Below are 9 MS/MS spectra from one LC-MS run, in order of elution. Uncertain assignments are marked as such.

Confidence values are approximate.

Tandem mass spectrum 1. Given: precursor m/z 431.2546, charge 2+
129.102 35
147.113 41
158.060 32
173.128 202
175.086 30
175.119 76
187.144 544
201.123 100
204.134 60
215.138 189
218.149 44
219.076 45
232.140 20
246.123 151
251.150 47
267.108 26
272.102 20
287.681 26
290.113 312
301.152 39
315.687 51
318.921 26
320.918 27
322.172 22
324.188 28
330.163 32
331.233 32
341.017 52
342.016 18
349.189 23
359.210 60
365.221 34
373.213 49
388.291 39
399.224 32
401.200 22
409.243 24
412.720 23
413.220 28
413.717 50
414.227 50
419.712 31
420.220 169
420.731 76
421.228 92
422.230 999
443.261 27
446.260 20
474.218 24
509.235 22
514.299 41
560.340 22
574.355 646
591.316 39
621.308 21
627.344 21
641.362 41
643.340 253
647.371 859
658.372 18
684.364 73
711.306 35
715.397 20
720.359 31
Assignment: no confident match

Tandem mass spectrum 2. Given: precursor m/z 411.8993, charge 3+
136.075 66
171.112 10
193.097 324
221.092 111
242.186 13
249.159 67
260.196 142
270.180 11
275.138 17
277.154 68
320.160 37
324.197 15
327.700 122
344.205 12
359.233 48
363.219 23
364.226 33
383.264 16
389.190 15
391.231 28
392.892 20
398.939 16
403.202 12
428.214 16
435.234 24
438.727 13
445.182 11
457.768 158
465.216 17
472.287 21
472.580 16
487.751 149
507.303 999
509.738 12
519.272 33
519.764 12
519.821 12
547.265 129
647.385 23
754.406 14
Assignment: GYVNIPSKDIK
Probability correct: 0.45
Fragment annotation:
136.075: imm(Y)
193.097: a(2)
221.092: b(2)
242.186: y(2)-H2O
260.196: y(2)
320.160: b(3)
344.205: y(6)++
392.892: y(10)+++
428.214: int PSKD
457.768: y(8)++
487.751: b(9)++
507.303: y(9)++

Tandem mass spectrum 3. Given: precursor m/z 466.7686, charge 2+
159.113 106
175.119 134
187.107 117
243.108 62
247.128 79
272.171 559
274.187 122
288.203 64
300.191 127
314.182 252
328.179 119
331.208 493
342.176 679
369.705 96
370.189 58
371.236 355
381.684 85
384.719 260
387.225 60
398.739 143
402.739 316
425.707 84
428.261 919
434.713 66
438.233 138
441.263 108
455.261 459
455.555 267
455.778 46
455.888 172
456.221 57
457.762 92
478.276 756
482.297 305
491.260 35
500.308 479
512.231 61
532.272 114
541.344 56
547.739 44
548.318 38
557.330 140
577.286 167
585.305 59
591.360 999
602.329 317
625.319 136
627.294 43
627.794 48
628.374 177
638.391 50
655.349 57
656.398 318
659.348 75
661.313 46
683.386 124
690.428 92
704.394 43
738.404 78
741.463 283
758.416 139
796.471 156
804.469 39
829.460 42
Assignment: not identified

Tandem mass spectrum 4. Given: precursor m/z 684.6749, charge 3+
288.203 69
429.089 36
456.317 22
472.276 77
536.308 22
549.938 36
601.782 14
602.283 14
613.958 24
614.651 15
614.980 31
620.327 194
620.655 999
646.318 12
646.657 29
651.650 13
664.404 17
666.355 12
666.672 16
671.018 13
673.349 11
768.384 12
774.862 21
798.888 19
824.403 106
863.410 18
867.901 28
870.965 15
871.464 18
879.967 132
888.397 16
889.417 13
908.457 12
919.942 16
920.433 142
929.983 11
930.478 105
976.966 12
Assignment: no peptide assigned

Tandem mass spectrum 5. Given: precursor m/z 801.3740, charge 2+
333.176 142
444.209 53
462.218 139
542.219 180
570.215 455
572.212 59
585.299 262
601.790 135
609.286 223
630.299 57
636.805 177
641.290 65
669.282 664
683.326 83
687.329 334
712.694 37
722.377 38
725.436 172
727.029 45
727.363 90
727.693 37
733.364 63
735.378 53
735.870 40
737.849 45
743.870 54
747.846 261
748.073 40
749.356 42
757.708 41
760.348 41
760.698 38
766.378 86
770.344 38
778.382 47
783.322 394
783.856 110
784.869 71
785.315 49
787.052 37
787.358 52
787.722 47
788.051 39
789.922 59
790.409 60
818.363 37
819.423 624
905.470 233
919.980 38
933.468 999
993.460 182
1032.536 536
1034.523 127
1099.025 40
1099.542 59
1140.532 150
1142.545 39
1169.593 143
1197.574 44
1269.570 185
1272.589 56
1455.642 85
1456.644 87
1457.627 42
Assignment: unassigned

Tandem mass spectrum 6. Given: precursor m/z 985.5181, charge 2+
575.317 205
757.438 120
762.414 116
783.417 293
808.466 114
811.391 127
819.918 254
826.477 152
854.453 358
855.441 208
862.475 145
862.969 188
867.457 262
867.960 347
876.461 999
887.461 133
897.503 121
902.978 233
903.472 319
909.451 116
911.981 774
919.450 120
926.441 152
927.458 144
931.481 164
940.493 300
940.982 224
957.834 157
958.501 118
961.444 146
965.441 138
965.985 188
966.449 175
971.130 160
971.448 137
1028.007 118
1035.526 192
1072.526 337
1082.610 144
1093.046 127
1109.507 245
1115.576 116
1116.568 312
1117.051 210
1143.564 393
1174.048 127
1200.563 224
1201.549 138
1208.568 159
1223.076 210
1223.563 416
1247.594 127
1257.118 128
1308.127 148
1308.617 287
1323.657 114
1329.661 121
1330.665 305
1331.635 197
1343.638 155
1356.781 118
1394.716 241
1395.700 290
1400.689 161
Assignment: not identified

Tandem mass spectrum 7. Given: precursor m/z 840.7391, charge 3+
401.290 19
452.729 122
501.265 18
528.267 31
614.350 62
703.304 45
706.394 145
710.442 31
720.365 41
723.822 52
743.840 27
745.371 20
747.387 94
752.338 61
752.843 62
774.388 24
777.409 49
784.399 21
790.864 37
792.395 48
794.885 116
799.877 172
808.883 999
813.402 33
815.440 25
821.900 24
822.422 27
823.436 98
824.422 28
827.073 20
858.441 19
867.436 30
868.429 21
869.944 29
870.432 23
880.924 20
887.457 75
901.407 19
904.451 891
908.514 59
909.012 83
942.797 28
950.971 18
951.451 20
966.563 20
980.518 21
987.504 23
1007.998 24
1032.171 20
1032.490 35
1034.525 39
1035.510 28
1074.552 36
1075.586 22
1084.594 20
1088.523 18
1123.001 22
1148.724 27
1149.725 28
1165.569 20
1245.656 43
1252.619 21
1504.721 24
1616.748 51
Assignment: TSPVFHDGSELFEGIPSPFEATR
Probability correct: 0.60
Fragment annotation:
452.729: y(8)++
720.365: y(6)
723.822: b(13)++
752.338: b(14)++
752.843: b(14)++ M+1
799.877: b(15)-H2O++
808.883: b(15)++
904.451: y(8)
1074.552: y(10)
1616.748: b(15)

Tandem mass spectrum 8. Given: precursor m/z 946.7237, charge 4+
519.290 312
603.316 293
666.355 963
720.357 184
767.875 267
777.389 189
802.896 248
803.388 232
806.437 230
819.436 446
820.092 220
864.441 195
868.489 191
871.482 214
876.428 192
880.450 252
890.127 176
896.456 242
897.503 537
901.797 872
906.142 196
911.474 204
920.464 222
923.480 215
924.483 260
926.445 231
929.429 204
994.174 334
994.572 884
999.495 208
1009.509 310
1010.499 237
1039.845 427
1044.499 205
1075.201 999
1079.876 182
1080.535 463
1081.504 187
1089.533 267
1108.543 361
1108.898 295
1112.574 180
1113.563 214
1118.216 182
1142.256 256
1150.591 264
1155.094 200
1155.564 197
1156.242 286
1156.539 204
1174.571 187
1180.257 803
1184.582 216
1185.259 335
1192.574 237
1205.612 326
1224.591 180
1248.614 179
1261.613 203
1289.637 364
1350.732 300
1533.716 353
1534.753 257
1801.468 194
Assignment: unidentified

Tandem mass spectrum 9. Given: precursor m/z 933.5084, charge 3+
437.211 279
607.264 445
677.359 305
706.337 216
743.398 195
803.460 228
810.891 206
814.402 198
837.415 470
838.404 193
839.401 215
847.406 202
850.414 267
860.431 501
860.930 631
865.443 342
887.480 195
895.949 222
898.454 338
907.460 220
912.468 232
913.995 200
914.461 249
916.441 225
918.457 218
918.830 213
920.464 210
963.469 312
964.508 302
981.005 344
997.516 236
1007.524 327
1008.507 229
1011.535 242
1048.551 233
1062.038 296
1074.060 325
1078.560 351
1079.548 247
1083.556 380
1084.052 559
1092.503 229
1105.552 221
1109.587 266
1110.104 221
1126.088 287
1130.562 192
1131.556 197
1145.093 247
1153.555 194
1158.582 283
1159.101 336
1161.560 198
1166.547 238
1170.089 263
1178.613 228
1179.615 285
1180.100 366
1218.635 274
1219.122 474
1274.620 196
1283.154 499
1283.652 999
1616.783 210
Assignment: not identified

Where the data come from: Chemoautotrophic acid mine drainage biofilms grown in laboratory bioreactors with (15NH4)2SO4 as nitrogen source; whole-cell protein extract digested and analysed by LC-MS/MS on an LTQ Orbitrap Velos with Orbitrap MS2. Conditions of this sample: organism: acid mine drainage microbial community; material: biofilm; time: time point 0; setting: laboratory bioreactor, 40 °C, aerobic. Protein cleavage by trypsin. The mass spectrometer used was LTQ Orbitrap Velos, with CID as the fragmentation method.